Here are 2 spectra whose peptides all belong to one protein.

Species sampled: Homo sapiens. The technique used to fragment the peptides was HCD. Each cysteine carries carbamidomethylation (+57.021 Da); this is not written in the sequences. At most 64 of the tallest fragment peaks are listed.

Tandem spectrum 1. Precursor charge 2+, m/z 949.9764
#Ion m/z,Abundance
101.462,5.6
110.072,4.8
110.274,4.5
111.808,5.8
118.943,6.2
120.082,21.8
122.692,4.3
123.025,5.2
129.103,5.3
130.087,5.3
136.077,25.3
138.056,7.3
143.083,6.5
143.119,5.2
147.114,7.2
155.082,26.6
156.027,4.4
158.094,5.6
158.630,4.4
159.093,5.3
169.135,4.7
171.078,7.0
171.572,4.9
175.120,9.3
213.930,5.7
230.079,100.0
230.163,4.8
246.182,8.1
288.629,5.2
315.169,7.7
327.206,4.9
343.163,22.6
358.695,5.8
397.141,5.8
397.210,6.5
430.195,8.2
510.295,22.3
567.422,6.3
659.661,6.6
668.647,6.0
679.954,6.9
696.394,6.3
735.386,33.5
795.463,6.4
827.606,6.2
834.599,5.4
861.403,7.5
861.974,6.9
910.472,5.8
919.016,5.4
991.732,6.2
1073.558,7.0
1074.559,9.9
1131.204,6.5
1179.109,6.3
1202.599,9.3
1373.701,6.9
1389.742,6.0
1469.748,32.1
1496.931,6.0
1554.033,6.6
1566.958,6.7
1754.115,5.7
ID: DNLSPGLEYN[Deamidated]VSVYTVK
Match confidence: 99%
What each peak is:
147.11: y1
246.18: y2
510.30: y4
696.39: y6
795.46: y7
1073.56: y9
1202.60: y10
1469.75: y13
735.39: y13²⁺
230.08: b2
343.16: b3
430.20: b4
129.10: y1-H2O
130.09: y1-NH3
315.17: a3
155.08: internal PG
397.21: internal PGLE
136.08: immonium Y

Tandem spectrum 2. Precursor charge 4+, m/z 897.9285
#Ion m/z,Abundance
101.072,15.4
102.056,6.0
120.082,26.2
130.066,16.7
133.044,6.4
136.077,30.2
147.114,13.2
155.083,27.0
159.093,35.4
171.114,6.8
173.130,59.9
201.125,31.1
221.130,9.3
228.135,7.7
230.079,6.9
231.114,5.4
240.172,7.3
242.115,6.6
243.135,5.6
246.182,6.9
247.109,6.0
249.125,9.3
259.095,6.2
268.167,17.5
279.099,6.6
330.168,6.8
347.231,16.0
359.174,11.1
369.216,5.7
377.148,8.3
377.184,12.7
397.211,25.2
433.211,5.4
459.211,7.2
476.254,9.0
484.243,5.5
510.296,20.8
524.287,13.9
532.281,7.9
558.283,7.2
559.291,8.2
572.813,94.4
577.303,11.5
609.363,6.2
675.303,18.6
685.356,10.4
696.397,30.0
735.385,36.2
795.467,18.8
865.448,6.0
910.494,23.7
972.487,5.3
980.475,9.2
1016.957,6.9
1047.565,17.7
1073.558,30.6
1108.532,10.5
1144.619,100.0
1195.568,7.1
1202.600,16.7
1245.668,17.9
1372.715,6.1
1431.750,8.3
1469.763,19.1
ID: SLEEVVHADQSSCTFDNLSPGLEYN[Deamidated]VSVYTVK
Match confidence: 99%
What each peak is:
147.11: y1
246.18: y2
347.23: y3
510.30: y4
609.36: y5
696.40: y6
795.47: y7
910.49: y8
1073.56: y9
1202.60: y10
1372.72: y12
1469.76: y13
735.39: y13²⁺
201.13: b2
330.17: b3
459.21: b4
558.28: b5
865.45: b8
980.48: b9
1108.53: b10
1195.57: b11
1016.96: b18²⁺
173.13: a2
155.08: internal PG
171.11: internal GL
221.13: internal TF-CO
228.14: internal NL
230.08: internal DN
231.11: internal TF-H2O
242.12: internal SPG
243.14: internal LE
249.13: internal TF
259.10: internal EE
268.17: internal PGL
279.10: internal YN[Deamidated]
377.15: internal FDN
397.21: internal PGLE
675.30: internal PGLEYN[Deamidated]
101.07: immonium Q
102.06: immonium E
120.08: immonium F
133.04: immonium C(cam)
136.08: immonium Y

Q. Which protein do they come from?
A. Fibronectin (FN1, P02751).